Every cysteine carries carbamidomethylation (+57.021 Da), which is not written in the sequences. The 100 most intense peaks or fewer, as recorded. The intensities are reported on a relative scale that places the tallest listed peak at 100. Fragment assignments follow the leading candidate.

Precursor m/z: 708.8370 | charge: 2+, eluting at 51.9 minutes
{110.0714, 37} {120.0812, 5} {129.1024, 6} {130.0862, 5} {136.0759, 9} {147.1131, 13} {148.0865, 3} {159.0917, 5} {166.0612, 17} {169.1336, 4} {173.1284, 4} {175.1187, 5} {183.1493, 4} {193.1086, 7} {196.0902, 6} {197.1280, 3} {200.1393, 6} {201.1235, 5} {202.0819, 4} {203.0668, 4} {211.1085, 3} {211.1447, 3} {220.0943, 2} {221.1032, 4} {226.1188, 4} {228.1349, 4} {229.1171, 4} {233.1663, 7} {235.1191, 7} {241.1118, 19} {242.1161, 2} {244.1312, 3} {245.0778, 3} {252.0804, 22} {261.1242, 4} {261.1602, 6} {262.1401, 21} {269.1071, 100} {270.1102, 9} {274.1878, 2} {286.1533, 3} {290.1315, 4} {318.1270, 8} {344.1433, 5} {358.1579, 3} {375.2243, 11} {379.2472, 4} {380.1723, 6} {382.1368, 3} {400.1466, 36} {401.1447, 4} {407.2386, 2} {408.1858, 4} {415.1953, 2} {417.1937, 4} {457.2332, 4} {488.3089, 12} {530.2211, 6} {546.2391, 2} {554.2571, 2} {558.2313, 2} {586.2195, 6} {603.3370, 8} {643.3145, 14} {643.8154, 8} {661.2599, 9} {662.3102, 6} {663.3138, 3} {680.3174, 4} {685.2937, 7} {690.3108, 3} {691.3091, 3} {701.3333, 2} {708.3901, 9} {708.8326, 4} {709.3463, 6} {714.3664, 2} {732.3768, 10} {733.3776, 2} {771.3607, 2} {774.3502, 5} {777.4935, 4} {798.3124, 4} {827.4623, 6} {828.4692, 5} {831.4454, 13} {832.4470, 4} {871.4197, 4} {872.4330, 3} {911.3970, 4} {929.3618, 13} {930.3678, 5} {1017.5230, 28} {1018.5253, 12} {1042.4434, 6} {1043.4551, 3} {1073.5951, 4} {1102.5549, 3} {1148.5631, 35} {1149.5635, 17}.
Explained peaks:
147.1131 → y1 +K
262.1401 → y2 +D
375.2243 → y3 +L
488.3089 → y4 +I
603.3370 → y5 +D
732.3768 → y6 +E
831.4454 → y7 +V
1017.5230 → y8 +W
1148.5631 → y9 +M
643.3145 → y10^2 +H
269.1071 → b2 +MH
400.1466 → b3 +M
586.2195 → b4 +W
685.2937 → b5 +V
929.3618 → b7 +ED
1042.4434 → b8 +I
129.1024 → y1-H2O
130.0862 → y1-NH3
244.1312 → y2-H2O
714.3664 → y6-H2O
382.1368 → b3-H2O
241.1118 → a2
558.2313 → a4
708.8326 → precursor^2
201.1235 → internal VE-CO
211.1085 → internal VE-H2O
229.1171 → internal VE
245.0778 → internal ED
286.1533 → internal WV
290.1315 → internal MW-CO
318.1270 → internal MW
344.1433 → internal VED
358.1579 → internal EDI
415.1953 → internal WVE
417.1937 → internal MWV
530.2211 → internal WVED
546.2391 → internal MWVE
554.2571 → internal HMWV
110.0714 → imm H
159.0917 → imm W
242.1161 → a2 13C
270.1102 → b2 13C
643.8154 → y10^2 13C
733.3776 → y6 13C
832.4470 → y7 13C
930.3678 → b7 13C
1018.5253 → y8 13C
1043.4551 → b8 13C
1149.5635 → y9 13C
First choice: MHMWVEDILDK (prob. 0.99)
Molecular formula: C63H97N15O18S2
Calculated monoisotopic mass: 1415.6577 Da
Mass error: +1.2 ppm
Intensity explained: 68%
Cleavages seen: 10 of 10
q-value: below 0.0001
Taxon: Bos taurus
Stretches of unproven order: none

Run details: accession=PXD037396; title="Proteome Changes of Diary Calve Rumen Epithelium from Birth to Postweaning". Taxon: Bos taurus. Recorded for this sample: strain: Holstein; material: rumen epithelium. Enzyme: trypsin. Data were collected with HCD fragmentation on Q Exactive HF.